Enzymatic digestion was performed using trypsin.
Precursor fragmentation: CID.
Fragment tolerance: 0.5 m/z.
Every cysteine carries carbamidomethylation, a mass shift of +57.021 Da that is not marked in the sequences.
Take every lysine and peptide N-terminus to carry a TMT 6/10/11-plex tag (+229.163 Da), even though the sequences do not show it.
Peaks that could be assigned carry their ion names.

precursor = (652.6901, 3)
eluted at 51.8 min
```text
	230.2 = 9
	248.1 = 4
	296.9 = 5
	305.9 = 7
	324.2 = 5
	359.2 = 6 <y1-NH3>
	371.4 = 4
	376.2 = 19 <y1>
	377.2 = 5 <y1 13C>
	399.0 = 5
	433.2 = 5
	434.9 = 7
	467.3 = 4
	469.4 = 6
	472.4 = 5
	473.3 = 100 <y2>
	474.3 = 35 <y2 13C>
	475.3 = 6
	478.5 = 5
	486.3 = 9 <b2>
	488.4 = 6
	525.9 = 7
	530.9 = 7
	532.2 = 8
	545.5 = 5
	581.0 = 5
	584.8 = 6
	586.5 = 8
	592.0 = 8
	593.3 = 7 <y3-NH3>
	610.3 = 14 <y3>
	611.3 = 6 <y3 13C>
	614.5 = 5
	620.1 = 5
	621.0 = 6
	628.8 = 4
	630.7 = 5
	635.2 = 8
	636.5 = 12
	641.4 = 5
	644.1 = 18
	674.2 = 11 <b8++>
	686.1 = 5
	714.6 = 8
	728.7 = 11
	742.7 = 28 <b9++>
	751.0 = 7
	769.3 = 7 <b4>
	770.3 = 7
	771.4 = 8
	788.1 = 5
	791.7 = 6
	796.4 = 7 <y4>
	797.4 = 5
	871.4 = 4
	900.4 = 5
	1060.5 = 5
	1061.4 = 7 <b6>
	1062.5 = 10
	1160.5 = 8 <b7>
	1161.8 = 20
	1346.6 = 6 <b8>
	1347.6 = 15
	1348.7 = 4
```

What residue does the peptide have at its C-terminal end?
K, lysine.

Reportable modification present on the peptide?
Nope.

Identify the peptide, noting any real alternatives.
{"QQPWYEVWHPK": "firm, 99%"}

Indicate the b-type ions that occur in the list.
b2, b4, b6, b7, b8 and b9.

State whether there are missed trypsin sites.
None were missed.